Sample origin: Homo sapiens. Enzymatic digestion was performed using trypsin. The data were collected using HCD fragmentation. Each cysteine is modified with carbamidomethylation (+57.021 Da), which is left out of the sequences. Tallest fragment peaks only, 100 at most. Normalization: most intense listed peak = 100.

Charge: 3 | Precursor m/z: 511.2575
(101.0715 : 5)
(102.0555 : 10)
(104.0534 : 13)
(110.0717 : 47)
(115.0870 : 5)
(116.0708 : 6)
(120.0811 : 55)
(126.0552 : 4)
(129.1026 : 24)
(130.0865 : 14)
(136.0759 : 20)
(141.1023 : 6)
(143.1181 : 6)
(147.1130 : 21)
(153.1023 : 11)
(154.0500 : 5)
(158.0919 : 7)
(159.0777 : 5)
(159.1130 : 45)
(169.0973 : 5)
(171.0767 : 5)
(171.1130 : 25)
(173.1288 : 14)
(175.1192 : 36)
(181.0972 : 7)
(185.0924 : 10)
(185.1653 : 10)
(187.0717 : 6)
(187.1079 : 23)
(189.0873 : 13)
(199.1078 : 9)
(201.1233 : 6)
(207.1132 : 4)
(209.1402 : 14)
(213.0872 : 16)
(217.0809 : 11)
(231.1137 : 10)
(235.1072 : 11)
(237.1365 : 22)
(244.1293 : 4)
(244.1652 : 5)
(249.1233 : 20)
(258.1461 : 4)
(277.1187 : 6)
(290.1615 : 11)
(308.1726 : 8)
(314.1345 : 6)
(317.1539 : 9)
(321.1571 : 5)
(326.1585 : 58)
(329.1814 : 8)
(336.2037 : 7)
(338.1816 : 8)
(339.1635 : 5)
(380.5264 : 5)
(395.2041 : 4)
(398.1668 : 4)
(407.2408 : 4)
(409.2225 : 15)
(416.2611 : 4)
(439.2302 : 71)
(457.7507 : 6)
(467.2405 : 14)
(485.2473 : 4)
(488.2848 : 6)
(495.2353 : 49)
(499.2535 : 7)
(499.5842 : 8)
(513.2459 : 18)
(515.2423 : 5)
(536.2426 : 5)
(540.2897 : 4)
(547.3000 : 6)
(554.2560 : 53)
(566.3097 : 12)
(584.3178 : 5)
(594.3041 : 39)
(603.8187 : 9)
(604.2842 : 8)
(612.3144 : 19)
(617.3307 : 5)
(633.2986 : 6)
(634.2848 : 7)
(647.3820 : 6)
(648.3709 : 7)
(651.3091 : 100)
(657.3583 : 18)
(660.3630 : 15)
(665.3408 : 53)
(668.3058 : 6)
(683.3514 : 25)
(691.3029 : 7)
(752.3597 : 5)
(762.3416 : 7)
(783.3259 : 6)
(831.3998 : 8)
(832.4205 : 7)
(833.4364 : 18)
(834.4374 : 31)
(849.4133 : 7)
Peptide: EFVHVAPTPDTYR (prob. 99%)
Mass error: +2.6 ppm
Bond coverage: 10 of 12
Source protein: Ethanolamine-phosphate phospho-lyase (ETNPPL, Q8TBG4)
Protein positions: 163-175
Organism: Homo sapiens
Observed mass: 1530.751 Da
Residues the ladder does not order: E1-F2, V3-H4
Peak annotations:
102.0555,a1
110.0717,Imm-H
120.0811,Imm-F
136.0759,Imm-Y
141.1023,int. AP-CO
143.1181,int. VA-CO
158.0919,y1-NH3
169.0973,int. AP
171.1130,int. VA
175.1192,y1
181.0972,int. PT-H2O
185.0924,int. PD-CO
189.0873,int. DT-CO
199.1078,int. PT
209.1402,int. VH-CO
213.0872,int. PD
217.0809,int. DT
237.1365,int. VH
249.1233,a2
277.1187,b2
308.1726,int. HVA
314.1345,int. TPD
317.1539,y5-H2O++
321.1571,y2-NH3
326.1585,y5++
336.2037,int. VHV
338.1816,y2
407.2408,int. VHVA
439.2302,y3
485.2473,a4
495.2353,b4-H2O
513.2459,b4
536.2426,y4-H2O
554.2560,y4
584.3178,a5
594.3041,b5-H2O
612.3144,b5
633.2986,y5-H2O
634.2848,y5-NH3
651.3091,y5
665.3408,b6-H2O
683.3514,b6
752.3597,y6
831.3998,y7-H2O
849.4133,y7